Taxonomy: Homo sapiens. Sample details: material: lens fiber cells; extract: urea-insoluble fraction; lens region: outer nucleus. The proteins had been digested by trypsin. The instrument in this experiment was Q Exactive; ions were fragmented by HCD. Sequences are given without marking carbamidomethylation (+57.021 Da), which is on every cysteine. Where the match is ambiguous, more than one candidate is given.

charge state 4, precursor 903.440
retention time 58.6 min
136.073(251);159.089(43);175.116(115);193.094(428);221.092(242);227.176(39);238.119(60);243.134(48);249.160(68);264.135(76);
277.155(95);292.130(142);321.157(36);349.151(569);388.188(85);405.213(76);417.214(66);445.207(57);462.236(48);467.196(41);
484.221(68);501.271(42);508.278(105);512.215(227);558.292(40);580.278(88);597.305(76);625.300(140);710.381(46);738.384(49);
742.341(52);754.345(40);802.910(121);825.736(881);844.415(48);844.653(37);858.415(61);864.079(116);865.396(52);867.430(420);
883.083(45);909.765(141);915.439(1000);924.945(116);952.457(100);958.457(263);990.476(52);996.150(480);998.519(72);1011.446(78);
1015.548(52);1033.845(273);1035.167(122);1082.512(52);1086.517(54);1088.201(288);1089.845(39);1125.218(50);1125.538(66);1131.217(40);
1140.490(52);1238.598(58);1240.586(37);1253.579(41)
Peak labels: y8 = 1015.548 | y8^2 = 508.278 | y13^2 = 802.910 | y15^2 = 924.945 | y17^2 = 1086.517 | y19^3 = 825.736 | y20^3 = 864.079 | y21^3 = 883.083 | y22^3 = 915.439 | y23^3 = 958.457 | y24^3 = 996.150 | y25^3 = 1033.845 | y26^3 = 1088.201 | b2 = 221.092 | b3 = 349.151 | b4 = 512.215 | b5 = 625.300 | b6 = 738.384 | b7 = 867.430 | y8-NH3 = 998.519 | a3 = 321.157 | a4 = 484.221 | a5 = 597.305 | internal LL = 227.176 | internal LE = 243.134 | internal YL-CO = 249.160 | internal YQ-CO = 264.135 | internal YL = 277.155 | internal YQ = 292.130 | internal QYL = 405.213
Putative IDs:
#1 GYQYLLEPGDFRHWN(+0.98)EWGAFQPQMQSLRR | 0.80
#2 GYQYLLEPGDFRHWNEWGAFQPQMQSLRR via the M+1 peak | 0.10
Deamidation and a 13C precursor both add about 1 Da.
From protein: Beta-crystallin B1 (CRYBB1, P53674) | Protein positions: 203-231 | Species: Homo sapiens | Observed mass: 3609.731 Da